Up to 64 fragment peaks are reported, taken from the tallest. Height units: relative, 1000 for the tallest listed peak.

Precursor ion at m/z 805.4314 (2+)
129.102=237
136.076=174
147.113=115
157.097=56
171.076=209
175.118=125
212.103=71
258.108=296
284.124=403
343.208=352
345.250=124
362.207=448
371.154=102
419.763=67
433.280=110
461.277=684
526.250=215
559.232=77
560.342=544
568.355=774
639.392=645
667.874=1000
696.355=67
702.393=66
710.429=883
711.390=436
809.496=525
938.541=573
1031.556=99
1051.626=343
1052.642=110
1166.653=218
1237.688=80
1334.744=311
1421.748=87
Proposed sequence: STSPADLEVAAPKPAR [firm]
PTMs: none
Bonds covered: 12 of 15
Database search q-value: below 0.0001
From protein: histidine kinase (MXAN_6735, Q1CXM1)
Protein positions: 57-72
Species: Myxococcus xanthus
Residues whose order the peaks leave open: S1-T2, P12-K13, P14-A15
Annotated peaks:
171.076  b2-H2O
175.118  y1
258.108  b3-H2O
284.124  internal PAD
343.208  y3
371.154  internal SPAD
526.250  internal PADLE
559.232  b6
568.355  y5
639.392  y6
667.874  y13^2+
710.429  y7
711.390  y14^2+
809.496  y8
938.541  y9
1051.626  y10
1166.653  y11
1237.688  y12
1334.744  y13

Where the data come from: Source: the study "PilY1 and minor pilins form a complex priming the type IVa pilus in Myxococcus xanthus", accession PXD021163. Sample origin: Myxococcus xanthus DK 1622. Cells lysed in 2% SLS at 95 °C, reduced (TCEP), alkylated (iodoacetamide), acetone precipitated, trypsin digested, C18 desalted; nanoLC C18 120 min gradient on Q Exactive Plus, data-dependent MS/MS, label-free quantification (iBAQ). The sample: strain: DK1622 derivative. For digestion, trypsin was used.